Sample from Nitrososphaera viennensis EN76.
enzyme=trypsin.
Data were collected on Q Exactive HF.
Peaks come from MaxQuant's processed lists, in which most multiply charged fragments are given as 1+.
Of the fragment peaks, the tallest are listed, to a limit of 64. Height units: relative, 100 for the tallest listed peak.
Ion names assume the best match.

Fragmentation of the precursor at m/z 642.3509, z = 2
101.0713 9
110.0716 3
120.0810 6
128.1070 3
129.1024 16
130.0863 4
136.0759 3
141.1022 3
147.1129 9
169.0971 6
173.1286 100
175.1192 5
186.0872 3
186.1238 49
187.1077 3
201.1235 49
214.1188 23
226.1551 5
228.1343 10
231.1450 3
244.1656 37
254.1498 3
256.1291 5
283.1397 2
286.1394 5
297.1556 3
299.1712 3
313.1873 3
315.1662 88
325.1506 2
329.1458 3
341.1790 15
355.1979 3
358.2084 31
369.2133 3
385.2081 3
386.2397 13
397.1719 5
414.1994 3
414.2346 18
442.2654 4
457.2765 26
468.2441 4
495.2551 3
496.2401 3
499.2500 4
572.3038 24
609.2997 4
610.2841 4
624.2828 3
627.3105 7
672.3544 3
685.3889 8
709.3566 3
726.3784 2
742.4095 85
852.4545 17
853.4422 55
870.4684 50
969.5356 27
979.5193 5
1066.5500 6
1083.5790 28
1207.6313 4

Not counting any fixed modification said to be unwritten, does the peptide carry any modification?
Modifications to report: none.

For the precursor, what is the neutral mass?
It is 1282.687 Da, since (m/z − 1.00728) × 2 gives that value.

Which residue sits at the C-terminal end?
Lysine, written K.

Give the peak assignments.
147.1129 -> y1 +K | 244.1656 -> y2 +P | 358.2084 -> y3 +N | 457.2765 -> y4 +V | 572.3038 -> y5 +D | 685.3889 -> y6 +I | 742.4095 -> y7 +G | 870.4684 -> y8 +Q | 969.5356 -> y9 +V | 1083.5790 -> y10 +N | 201.1235 -> b2 +SI | 315.1662 -> b3 +N | 414.2346 -> b4 +V | 129.1024 -> y1-H2O | 130.0863 -> y1-NH3 | 226.1551 -> y2-H2O | 341.1790 -> y3-NH3 | 852.4545 -> y8-H2O | 853.4422 -> y8-NH3 | 1066.5500 -> y10-NH3 | 297.1556 -> b3-H2O | 173.1286 -> a2 | 386.2397 -> a4 | 186.0872 -> int QG | 186.1238 -> int NV-CO | 214.1188 -> int NV | 228.1343 -> int IN | 286.1394 -> int GID | 299.1712 -> int QGI | 329.1458 -> int DVN | 385.2081 -> int GIDV | 414.1994 -> int QGID | 101.0713 -> immonium Q

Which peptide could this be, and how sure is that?
SINVQGIDVNPK
Assignment confidence: firm
Also possible: -

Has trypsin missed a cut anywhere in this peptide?
No.

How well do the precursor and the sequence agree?
Against the calculated m/z of 642.3513, the error is -0.7 ppm.

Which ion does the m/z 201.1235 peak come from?
mz=201.1235; ion=b2; description=the first 2 residues (SI), charge 1+